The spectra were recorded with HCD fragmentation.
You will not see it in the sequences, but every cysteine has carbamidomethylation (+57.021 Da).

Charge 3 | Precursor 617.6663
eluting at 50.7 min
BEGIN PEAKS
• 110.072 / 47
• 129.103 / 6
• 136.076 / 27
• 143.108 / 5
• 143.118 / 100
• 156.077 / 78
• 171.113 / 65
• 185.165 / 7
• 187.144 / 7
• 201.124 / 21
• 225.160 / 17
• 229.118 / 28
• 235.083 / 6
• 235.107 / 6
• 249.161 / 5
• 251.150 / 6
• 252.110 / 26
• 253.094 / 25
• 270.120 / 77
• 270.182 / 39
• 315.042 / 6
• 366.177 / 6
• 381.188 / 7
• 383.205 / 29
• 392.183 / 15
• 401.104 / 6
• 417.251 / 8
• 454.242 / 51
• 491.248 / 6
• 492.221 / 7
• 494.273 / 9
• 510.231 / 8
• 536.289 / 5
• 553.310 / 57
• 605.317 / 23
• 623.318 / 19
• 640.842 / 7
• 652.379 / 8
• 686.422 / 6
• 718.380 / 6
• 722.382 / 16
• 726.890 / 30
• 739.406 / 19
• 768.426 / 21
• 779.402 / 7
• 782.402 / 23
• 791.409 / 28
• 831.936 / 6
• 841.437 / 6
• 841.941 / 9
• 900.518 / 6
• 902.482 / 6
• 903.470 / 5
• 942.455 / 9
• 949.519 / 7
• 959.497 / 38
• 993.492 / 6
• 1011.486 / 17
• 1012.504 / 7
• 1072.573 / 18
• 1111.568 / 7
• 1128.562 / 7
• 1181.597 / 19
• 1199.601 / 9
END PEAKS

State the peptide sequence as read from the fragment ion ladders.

Precursor at m/z 617.6663 and 3+, hence neutral mass 1849.977 Da.

y ladder, read from the C-terminal end, beginning with water plus a proton (19.018):
y1 156.077: +137.059 = H
y2 270.120: +114.043 = N
y3 383.205: +113.085 = L/I
y4 454.242: +71.037 = A
y5 553.310: +99.068 = V
y6 652.379: +99.069 = V
y7 739.406: +87.027 = S
y8 902.482: +163.076 = Y
y9 959.497: +57.015 = G
y10 1072.573: +113.076 = L/I
What is left from the last y ion to MH+: 778.41 = a gap, not read here

b ladder, read from the N-terminal end, beginning with a proton (1.007):
b2 171.113: +170.106 = a gap consistent with A + V, or G + L/I
b3 270.182: +99.069 = V
b 779.402: +509.220 = a gap, not read here
b 949.519: +170.117 = a gap consistent with A + V, or G + L/I
b 1199.601: +250.082 = a gap consistent with S + Y

Putting the steps together: {170.106}V{509.220}LGYSVVALNH. This is not a full sequence. I and L are not distinguished.

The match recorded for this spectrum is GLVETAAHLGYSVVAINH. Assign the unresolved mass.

170.106 = GL (calculated 170.106)
509.220 = ETAAH (calculated 509.223)
Calculated mass 1849.969 Da; observed 1849.977 Da.

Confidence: very strong, 99%
Fragment ions: 110.072 H immonium, 136.076 Y immonium, 143.118 a2, 156.077 y1, 171.113 b2, 201.124 int VE-CO, 229.118 int VE, 251.150 int HL, 252.110 y2-H2O, 253.094 y2-NH3, 270.120 y2, 270.182 b3, 366.177 y3-NH3, 381.188 int TAAH, 383.205 y3, 454.242 y4, 536.289 y5-NH3, 553.310 y5, 640.842 y12++, 652.379 y6, 722.382 y7-NH3, 726.890 y14++, 739.406 y7, 779.402 b8, 782.402 y15-H2O++, 791.409 y15++, 831.936 y16-H2O++, 902.482 y8, 949.519 b10, 959.497 y9, 1072.573 y10, 1181.597 b12-H2O, 1199.601 b12